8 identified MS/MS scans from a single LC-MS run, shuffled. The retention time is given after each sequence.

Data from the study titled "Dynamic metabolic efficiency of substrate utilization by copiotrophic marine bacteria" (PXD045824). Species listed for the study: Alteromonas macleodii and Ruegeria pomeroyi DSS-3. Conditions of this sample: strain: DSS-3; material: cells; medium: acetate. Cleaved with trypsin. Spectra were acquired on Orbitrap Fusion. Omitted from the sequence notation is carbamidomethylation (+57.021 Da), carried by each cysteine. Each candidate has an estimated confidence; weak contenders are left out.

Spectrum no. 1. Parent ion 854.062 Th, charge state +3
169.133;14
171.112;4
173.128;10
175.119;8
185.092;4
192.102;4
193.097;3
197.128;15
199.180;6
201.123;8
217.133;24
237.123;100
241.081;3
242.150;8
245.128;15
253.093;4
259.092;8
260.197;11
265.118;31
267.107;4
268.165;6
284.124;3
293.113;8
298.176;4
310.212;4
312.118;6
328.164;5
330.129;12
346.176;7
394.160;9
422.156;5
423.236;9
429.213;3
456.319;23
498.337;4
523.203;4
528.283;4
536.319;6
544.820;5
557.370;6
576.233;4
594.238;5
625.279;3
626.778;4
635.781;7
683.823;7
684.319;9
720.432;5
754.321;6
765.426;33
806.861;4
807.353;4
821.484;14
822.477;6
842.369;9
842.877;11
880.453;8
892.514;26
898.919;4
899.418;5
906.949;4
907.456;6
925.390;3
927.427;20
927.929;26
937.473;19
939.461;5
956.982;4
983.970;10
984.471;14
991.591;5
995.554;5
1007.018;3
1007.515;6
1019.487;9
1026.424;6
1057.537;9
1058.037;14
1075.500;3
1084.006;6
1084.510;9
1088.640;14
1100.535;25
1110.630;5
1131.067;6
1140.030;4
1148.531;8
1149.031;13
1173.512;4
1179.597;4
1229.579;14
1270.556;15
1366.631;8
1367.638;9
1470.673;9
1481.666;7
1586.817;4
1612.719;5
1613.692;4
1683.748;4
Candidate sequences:
* TYEEALGLAMDHEYGN[+0.9840]GTAIFTR (0.99)
Fragment annotation: a2 = 237.123; y7 = 765.426; b2 = 265.118; y17 2+ isotope = 927.929; y10 = 1100.535; y17 2+ = 927.427; y9 = 937.473; y18 2+ isotope = 984.471; y11 = 1229.579; y21 2+ isotope = 1149.031; int EEA = 330.129; y15 2+ isotope = 842.877; y18 2+ = 983.970; y15 2+ = 842.369; b3 = 394.160; y20 2+ isotope = 1084.510; y3 = 423.236; y12 2+ isotope = 684.319; y19 2+ = 1019.487; y12 isotope = 1367.638; y1 = 175.119; int ALG = 242.150; int EE = 259.092; y12 = 1366.631; int YE = 293.113; y8 = 880.453; y21 2+ = 1148.531; y13 = 1481.666; y12 2+ = 683.823; y4 = 536.319; y20 2+ = 1084.006; int EEA-H2O = 312.118; y14 = 1612.719; b5 = 594.238; y16 2+ isotope = 899.418; int YEE = 422.156; int LG = 171.112; y15 = 1683.748; y14 2+ = 806.861; int HE = 267.107; b4 = 523.203; y16 2+ = 898.919; int DH = 253.093; b5-H2O = 576.233; int EE-H2O = 241.081; y20-NH3 2+ = 1075.500
RT (min): 115.2

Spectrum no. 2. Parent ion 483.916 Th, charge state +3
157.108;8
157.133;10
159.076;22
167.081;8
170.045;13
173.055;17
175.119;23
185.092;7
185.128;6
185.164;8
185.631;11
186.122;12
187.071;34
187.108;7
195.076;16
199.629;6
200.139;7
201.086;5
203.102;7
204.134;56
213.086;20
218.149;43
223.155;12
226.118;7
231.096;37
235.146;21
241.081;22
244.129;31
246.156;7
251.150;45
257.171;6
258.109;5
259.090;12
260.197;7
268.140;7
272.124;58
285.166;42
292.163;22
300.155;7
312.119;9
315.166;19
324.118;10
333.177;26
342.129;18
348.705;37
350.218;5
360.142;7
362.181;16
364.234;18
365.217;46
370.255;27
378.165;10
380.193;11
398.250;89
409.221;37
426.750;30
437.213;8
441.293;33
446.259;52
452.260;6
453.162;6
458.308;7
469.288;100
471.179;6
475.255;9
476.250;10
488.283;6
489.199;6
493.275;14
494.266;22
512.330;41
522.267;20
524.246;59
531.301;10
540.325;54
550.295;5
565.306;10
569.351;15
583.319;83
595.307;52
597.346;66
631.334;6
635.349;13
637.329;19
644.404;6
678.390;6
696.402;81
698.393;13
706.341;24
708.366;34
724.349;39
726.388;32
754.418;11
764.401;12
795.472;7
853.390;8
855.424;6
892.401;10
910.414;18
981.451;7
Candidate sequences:
* RQLAAGEETEFAK (0.99)
Fragment annotation: b4 = 469.288; b3 = 398.250; b6 = 597.346; b5 = 540.325; y5 = 595.307; y3 = 365.217; y2 = 218.149; b2 = 285.166; a5 = 512.330; y6 = 724.349; a4 = 441.293; b7 = 726.388; a3 = 370.255; y6-H2O = 706.341; b4 2+ = 235.146; y8 = 910.414; int EET-H2O = 342.129; a6 = 569.351; a7 = 698.393; y8-H2O = 892.401; y4-H2O = 476.250; int TEF = 378.165; y7 = 853.390; b2-NH3 = 268.140; y9 = 981.451; y2-H2O = 200.139; int EET = 360.142; b8 = 855.424; a2 = 257.171; b4-NH3 = 452.260; b3 2+ = 199.629; int AGE = 258.109
RT (min): 54.2

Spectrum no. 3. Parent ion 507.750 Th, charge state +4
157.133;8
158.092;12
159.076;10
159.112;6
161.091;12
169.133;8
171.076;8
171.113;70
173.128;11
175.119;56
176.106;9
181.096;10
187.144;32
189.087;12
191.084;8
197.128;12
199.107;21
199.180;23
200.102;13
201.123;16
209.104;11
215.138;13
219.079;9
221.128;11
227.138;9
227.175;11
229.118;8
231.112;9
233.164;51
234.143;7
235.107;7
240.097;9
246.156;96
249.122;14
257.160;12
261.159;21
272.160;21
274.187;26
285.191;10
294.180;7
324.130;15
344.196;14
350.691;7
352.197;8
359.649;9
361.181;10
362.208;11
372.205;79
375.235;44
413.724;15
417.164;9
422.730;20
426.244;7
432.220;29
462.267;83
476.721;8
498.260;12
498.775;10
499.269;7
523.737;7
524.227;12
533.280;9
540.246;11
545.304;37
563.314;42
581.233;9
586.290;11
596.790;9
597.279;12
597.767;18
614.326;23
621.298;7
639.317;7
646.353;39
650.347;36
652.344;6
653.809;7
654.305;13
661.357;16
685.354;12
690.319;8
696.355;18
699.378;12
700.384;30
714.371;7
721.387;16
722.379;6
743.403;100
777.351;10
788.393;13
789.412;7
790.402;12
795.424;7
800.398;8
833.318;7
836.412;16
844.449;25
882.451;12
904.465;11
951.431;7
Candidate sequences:
* IFTLHADHEQN[+0.9840]ASTSTVR (0.98)
Fragment annotation: y4 = 462.267; y1 = 175.119; a2 = 233.164; y3 = 375.235; y5 = 563.314; y5-H2O = 545.304; y6 = 650.347; y2 = 274.187; b2 = 261.159; y8 = 836.412; y7 = 721.387; int HAD = 324.130; b3-H2O = 344.196; b11 2+ = 654.305; y2-NH3 = 257.160; y1-NH3 = 158.092; b3 = 362.208; y14 2+ = 777.351; b10 2+ = 596.790; int TLH = 352.197; int FTLH = 499.269
RT (min): 62.4

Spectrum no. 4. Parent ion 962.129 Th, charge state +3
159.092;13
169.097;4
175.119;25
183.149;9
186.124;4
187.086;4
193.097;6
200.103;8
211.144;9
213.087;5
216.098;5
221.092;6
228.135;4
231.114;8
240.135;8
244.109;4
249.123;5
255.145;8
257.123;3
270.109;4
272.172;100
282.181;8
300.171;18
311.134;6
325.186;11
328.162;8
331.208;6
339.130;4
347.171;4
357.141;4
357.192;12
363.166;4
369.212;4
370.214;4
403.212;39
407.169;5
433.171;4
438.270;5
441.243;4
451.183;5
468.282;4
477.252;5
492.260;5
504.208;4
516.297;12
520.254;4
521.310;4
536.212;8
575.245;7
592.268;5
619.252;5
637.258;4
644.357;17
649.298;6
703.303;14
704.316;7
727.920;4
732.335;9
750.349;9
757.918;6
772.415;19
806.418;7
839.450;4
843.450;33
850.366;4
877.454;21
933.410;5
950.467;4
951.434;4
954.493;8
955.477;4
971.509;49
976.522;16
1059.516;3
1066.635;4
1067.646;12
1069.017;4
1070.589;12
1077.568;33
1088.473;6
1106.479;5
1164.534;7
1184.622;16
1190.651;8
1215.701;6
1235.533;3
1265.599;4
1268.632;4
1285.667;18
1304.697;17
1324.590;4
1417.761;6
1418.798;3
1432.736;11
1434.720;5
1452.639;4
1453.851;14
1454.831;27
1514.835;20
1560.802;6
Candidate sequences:
* IWGYETPDGSFAQFTNVQAQQLMPR (0.99)
Fragment annotation: y2 = 272.172; y8 = 971.509; y3 = 403.212; y7 = 843.450; y1 = 175.119; y6 = 772.415; b2 = 300.171; y11 = 1285.667; y5 = 644.357; y10 = 1184.622; immonium W = 159.092; y4 = 516.297; b3 = 357.192; y12 = 1432.736; b6 = 750.349; b6-H2O = 732.335; y2-NH3 = 255.145; int AQ = 200.103; int QAQ = 328.162; int FT-H2O = 231.114; int WGYE = 536.212; int PDGSFA = 575.245; int GY = 221.092; b10-H2O = 1088.473; b5 = 649.298; y13 = 1560.802; int GY-CO = 193.097; a4 = 492.260; int TN = 216.098; b10 = 1106.479; int WGY = 407.169; int PD = 213.087; int FT = 249.123; int GYET = 451.183; b13 = 1452.639; int FTN = 363.166; int PDGS = 357.141; y11-NH3 = 1268.632; b4 = 520.254; int PDG = 270.109; b12 = 1324.590; int VQ = 228.135; int FAQ = 347.171; int AQQL = 441.243; int WG = 244.109; int PDGSF = 504.208; y19-NH3 2+ = 1059.516; b11-H2O = 1235.533; int QQ = 257.123
RT (min): 126.6

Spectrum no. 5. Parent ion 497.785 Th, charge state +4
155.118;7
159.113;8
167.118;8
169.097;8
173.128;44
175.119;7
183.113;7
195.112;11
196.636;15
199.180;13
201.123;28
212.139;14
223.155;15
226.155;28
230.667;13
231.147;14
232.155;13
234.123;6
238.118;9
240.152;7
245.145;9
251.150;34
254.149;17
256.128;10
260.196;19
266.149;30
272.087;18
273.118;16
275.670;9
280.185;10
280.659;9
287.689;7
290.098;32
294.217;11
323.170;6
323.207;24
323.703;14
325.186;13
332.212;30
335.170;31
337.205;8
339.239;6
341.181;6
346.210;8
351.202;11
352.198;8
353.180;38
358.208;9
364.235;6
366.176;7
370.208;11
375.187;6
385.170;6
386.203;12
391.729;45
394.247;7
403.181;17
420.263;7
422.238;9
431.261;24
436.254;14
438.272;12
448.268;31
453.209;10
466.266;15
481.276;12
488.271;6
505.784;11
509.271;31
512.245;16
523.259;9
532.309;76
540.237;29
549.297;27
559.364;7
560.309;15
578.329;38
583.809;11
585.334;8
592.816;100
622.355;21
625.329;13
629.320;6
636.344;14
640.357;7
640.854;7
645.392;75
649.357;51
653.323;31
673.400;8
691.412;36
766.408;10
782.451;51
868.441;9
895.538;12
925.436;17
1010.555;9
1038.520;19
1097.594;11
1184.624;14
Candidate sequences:
* PKPPASILSSDLHITGNIK (0.99)
Fragment annotation: y11 2+ = 592.816; y5 = 532.309; y6 = 645.392; y7 = 782.451; y12 2+ = 649.357; y7 2+ = 391.729; int SI-CO = 173.128; b6 = 578.329; int PPAS = 353.180; b7 = 691.412; int LH = 251.150; int SSD = 290.098; y8 2+ = 448.268; int PPA = 266.149; int SI = 201.123; b2 = 226.155; y10 2+ = 549.297; b3 = 323.207; y4 = 431.261; y2 = 260.196; int SSD-H2O = 272.087; int LSSD = 403.181; int TGN = 273.118; int PPASI = 466.266; int LH-CO = 223.155; y11 = 1184.624; int ITGN = 386.203; y8 = 895.538; b10-NH3 2+ = 481.276; y10 = 1097.594; y9 2+ = 505.784; int PP = 195.112; y11-H2O 2+ = 583.809; int SDLH = 453.209; int PAS = 256.128; int PAS-H2O = 238.118; y9 = 1010.555; b6-H2O 2+ = 280.659; b7-H2O = 673.400; int HIT = 352.198; b7 2+ = 346.210; int PA = 169.097; b7-H2O 2+ = 337.205; int PP-CO = 167.118; y12-H2O 2+ isotope = 640.854; y12-H2O 2+ = 640.357; int SI-H2O = 183.113; int DLH = 366.176; b4 = 420.263; int KPPA = 394.247; int LHI = 364.235
RT (min): 92.8

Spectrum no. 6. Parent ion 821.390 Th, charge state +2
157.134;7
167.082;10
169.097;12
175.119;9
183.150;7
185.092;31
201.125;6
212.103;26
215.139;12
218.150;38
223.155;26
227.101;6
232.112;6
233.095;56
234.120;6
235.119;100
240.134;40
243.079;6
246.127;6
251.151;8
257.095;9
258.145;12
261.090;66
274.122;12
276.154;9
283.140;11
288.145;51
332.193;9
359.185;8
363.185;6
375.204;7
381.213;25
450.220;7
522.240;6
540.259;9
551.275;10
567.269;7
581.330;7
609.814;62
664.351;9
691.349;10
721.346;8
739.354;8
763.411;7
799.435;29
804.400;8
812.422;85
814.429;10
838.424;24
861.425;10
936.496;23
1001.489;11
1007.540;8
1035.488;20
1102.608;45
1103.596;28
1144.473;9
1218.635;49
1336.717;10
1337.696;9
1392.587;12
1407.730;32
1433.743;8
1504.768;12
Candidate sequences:
* EMYPNAHFATVYAK (0.99)
Fragment annotation: b2 = 261.090; y11 2+ = 609.814; a2 = 233.095; y11 = 1218.635; y2 = 218.150; y7 = 799.435; y3 = 381.213; y8 = 936.496; int PNA = 283.140; y12 2+ = 691.349; y9 = 1007.540; y5 = 581.330; int PNAHF = 567.269; b2-H2O = 243.079; y2-NH3 = 201.125
RT (min): 77.7

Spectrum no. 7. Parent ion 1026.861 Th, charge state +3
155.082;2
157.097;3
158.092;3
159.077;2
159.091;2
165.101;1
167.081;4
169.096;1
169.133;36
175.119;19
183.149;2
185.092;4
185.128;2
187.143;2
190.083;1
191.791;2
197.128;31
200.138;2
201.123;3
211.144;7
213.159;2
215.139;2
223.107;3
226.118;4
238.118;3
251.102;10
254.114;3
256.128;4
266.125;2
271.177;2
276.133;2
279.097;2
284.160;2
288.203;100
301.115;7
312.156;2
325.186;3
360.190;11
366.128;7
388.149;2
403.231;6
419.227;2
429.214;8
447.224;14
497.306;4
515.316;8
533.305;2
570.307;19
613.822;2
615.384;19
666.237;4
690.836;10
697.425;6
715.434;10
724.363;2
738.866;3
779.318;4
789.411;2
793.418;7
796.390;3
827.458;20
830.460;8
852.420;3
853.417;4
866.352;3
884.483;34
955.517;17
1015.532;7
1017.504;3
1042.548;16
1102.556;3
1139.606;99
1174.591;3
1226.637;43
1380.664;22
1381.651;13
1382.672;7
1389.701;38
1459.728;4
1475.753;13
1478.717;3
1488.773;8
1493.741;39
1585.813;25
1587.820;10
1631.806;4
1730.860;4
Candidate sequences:
* KTATLSLN[+0.9840]GQSYDLPVYSPSAGPDVIDIR (0.99)
Fragment annotation: y2 = 288.203; y11 = 1139.606; y12 = 1226.637; b14 = 1493.741; y13 = 1389.701; int PV-CO = 169.133; y8 = 884.483; int PV = 197.128; y15 = 1585.813; b13 = 1380.664; y7 = 827.458; y5 = 615.384; y1 = 175.119; y11 2+ = 570.307; y9 = 955.517; y10 = 1042.548; int PVYS = 447.224; y28 2+ = 1475.753; int PVY = 360.190; int SY = 251.102; b7 = 715.434; b13 2+ = 690.836; b5 = 515.316; b8 = 830.460; y14 = 1488.773; int SYD = 366.128; y15 2+ = 793.418; b10 = 1015.532; int LP = 211.144; int N[+0.9840]GQ = 301.115; y3 = 403.231; b7-H2O = 697.425; int PSA = 256.128; int SP = 185.092; int AGP = 226.118; int SP-H2O = 167.081; b5-H2O = 497.306; b11 = 1102.556; int PSA-H2O = 238.118; b14-NH3 2+ = 738.866; int SY-CO = 223.107; int SP-CO = 157.097; y1-NH3 = 158.092; int LS = 201.123; int TL = 215.139; int LP-CO = 183.149; int PDV = 312.156; y12 2+ = 613.822; b3-NH3 = 284.160; int YD = 279.097; int N[+0.9840]GQS = 388.149; int GP = 155.082; int SA = 159.077; int VI = 213.159; y2-NH3 = 271.177; int TL-CO = 187.143
RT (min): 116.3

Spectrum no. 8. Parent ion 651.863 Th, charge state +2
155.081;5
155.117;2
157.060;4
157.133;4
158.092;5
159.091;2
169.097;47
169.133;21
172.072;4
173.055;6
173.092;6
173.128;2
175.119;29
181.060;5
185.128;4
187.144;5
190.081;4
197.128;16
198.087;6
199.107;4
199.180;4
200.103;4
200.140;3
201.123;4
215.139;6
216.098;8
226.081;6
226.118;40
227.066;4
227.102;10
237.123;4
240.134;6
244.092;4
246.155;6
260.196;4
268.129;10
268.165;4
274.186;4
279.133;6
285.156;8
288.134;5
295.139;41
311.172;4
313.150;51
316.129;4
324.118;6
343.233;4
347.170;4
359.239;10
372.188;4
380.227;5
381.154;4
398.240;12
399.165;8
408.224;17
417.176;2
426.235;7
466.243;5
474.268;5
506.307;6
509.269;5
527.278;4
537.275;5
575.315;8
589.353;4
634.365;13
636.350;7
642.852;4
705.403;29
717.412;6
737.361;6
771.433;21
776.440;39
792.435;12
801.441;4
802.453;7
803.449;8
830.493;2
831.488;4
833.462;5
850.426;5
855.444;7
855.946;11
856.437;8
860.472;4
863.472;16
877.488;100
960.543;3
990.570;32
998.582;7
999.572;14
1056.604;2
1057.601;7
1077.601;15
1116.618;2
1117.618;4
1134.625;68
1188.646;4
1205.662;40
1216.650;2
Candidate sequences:
* PAGSITAAQFLAR (0.99)
Fragment annotation: y8 = 877.488; y11 = 1134.625; b4 = 313.150; b2 = 169.097; b4-H2O = 295.139; y12 = 1205.662; b3 = 226.118; y7 = 776.440; y9 = 990.570; y1 = 175.119; y6 = 705.403; b5-H2O = 408.224; int IT-H2O = 197.128; y10 = 1077.601; y5 = 634.365; a5 = 398.240; y3 = 359.239; int AGS = 216.098; a4 = 285.156; b5 = 426.235; y4 = 506.307; int AGS-H2O = 198.087; y2 = 246.155; int TA = 173.092; int IT = 215.139; int TA-H2O = 155.081; int IT-CO = 187.144; y1-NH3 = 158.092; b6-H2O = 509.269; int AQ = 200.103; int SI = 201.123; int TAAQ = 372.188; precursor-H2O 2+ = 642.852; int LA = 185.128; b6 = 527.278; int AQF = 347.170; int LA-CO = 157.133; int SI-CO = 173.128; y11-H2O = 1116.618
RT (min): 90.1